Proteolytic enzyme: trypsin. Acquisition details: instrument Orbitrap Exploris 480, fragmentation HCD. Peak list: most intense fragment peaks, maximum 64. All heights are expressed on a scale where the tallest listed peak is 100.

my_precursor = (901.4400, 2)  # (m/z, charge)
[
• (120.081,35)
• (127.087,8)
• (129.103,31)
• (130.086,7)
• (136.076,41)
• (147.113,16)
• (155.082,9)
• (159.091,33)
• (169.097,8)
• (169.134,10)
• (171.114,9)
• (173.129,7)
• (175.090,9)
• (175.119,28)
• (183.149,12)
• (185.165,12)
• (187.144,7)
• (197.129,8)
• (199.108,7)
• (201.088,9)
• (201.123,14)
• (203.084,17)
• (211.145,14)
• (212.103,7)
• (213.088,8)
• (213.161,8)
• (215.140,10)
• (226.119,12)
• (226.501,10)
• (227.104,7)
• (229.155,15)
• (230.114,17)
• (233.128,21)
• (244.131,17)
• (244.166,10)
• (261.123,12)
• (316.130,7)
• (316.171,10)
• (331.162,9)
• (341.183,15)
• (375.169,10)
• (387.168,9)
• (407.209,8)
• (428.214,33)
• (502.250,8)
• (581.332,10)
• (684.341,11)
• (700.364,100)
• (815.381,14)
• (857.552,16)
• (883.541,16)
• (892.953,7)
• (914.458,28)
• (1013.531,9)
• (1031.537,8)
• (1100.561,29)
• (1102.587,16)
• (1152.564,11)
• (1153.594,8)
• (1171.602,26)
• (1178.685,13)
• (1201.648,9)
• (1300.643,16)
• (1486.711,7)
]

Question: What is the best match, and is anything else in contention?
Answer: AMLWEASVVDPEEGIR - 0.90

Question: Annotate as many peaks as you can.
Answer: 175.119: y1; 700.364: y6; 815.381: y7; 914.458: y8; 1013.531: y9; 1100.561: y10; 1171.602: y11; 1300.643: y12; 1486.711: y13; 203.084: b2; 316.171: b3; 502.250: b4; 1153.594: y11-H2O; 175.090: a2; 387.168: internal WEA; 159.091: immonium W

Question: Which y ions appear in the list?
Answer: y1, y6, y7, y8, y9, y10, y11, y12 and y13.

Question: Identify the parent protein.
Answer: Citrate synthase (CIT3, A0ABP0C3T3, Sporothrix eucalyptigena), residues 81 to 96; number of other genes with the same peptide: 1.

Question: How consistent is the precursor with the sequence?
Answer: Compared with the calculated m/z (901.4431), the error amounts to -3.4 ppm.

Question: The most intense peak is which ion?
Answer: m/z 700.364, ion y6, the last 6 residues (PEEGIR), charge 1+.